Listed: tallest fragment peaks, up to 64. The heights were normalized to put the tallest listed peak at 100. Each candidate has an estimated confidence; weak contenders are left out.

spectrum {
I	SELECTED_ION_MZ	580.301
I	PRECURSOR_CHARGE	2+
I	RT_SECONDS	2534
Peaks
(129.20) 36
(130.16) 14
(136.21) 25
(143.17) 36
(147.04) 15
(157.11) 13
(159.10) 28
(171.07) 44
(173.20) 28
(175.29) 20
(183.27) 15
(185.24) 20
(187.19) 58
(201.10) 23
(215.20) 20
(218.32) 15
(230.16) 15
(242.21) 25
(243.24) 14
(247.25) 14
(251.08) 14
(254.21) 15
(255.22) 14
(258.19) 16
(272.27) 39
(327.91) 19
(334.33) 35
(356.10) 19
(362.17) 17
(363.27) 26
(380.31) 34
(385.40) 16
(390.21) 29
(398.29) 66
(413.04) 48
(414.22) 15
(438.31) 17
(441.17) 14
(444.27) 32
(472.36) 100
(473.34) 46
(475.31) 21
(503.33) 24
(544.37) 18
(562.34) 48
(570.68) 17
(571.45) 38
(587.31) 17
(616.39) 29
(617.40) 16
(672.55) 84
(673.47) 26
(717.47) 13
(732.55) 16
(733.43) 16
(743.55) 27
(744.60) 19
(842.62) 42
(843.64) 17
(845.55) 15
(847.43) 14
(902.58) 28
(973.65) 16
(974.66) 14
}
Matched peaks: y1 (147.04), y2 (218.32), y4 (390.21), y5 (503.33), y6 (616.39), y8 (845.55), y9 (902.58), y10 (973.65), b2 (187.19), b3 (258.19), b6 (544.37), y1-H2O (129.20), y2-NH3 (201.10), b5-H2O (398.29), a2 (159.10), a3 (230.16), parent-H2O 2+ (571.45)
Candidate: DAAGTQIIGDAK
P(correct): 0.99
Modifications: none
Molecular formula: C48H82N14O19
Calculated monoisotopic mass: 1158.5881 Da
Bonds covered: 8 of 11
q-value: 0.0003
Protein: Outer membrane protein SlpA (slpA, Q9RRB6)
Neutral mass: 1158.587 Da

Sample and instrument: The proteins had been digested by trypsin. Frag. method: HCD. Fragment tolerance: 0.5 m/z.